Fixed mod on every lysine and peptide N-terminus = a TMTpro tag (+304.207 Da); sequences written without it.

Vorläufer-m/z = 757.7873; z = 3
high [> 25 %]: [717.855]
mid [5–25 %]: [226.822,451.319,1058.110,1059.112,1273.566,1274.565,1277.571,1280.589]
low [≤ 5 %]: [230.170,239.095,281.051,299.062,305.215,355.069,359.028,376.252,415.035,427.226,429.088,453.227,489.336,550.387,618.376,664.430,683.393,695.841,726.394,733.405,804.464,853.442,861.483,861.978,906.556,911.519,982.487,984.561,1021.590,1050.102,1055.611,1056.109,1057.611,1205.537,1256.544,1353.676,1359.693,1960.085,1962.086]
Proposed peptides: {"ALEDKAEELNVK": "90%"}
PTMs: only the fixed ones | Elemental formula: C82[13C]21H174N18[15N]6O31 | Matched intensity: 11% | Protein's organism: Bdellovibrio bacteriovorus | Neutral mass: 2270.340 Da | Residues whose order the peaks leave open: K5-E7, E8-L9
Ions assigned: [(451.32, "y(1)"), (861.98, "b(10)²⁺ M+1"), (376.25, "b(1)"), (733.41, "b(4)"), (861.48, "b(10)²⁺"), (305.22, "cleaved tag"), (550.39, "y(2)"), (683.39, "b(7)²⁺"), (804.46, "b(9)²⁺"), (664.43, "y(3)"), (618.38, "b(3)"), (906.56, "y(5)"), (489.34, "b(2)")]

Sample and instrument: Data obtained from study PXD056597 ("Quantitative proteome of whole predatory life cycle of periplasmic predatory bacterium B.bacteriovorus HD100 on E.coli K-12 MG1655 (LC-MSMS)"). The biological material was derived from Bdellovibrio bacteriovorus HD100. Sample conditions: strain: HD100 and K-12 MG1655; material: cell pellet; genotype: wild type; medium: Ca/HEPES buffer. The enzyme used for digestion was trypsin. MS used: Orbitrap Fusion Lumos.